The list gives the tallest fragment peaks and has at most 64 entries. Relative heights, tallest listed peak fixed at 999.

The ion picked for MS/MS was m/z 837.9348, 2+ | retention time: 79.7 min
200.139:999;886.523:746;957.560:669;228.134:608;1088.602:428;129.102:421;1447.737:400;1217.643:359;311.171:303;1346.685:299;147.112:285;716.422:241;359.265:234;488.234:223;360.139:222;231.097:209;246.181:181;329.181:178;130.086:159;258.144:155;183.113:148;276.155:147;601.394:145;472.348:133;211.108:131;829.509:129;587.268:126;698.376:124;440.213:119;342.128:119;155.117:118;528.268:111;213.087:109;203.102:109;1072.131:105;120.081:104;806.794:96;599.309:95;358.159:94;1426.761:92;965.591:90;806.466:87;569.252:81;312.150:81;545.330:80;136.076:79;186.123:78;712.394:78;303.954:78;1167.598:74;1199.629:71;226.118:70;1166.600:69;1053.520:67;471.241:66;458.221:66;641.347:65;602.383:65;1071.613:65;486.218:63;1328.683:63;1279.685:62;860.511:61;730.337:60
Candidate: NLTEEMAGLDEIIVK
Confidence: confident
Modified residues: none; Chemical formula: C72H123N17O26S; Calculated mass: 1673.8546 Da; Precursor error: +0.3 ppm; Matched intensity: 75%; Backbone bonds with an ion: 13 of 14; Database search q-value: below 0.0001; Protein: Myosin-7 (Myh7, Q91Z83); Location: 977-991; Protein's organism: Mus musculus; Observed mass: 1673.855 Da; Residues the ladder does not order: N1-L2
Annotated peaks: y1-H2O+ 129.102, y1-NH3+ 130.086, y1+ 147.112, a2+ 200.139, int(TE-CO) 203.102, b2-NH3+ 211.108, int(TE-H2O) 213.087, b2+ 228.134, int(TE) 231.097, y2+ 246.181, b3-H2O+ 311.171, b3+ 329.181, int(TEE-H2O) 342.128, int(LDE) 358.159, y3+ 359.265, int(TEE) 360.139, b4-H2O+ 440.213, b4+ 458.221, int(LDEI) 471.241, y4+ 472.348, b5-H2O+ 569.252, b5+ 587.268, y5+ 601.394, y6+ 716.422, y7+ 829.509, y8+ 886.523, y9+ 957.560, y10+ 1088.602, y11-H2O+ 1199.629, y11+ 1217.643, y12-H2O+ 1328.683, y12+ 1346.685, y13+ 1447.737

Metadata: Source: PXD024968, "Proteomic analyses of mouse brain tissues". Sample species: Mus musculus. The proteins had been digested by trypsin. Acquisition details: instrument Q Exactive HF, fragmentation HCD.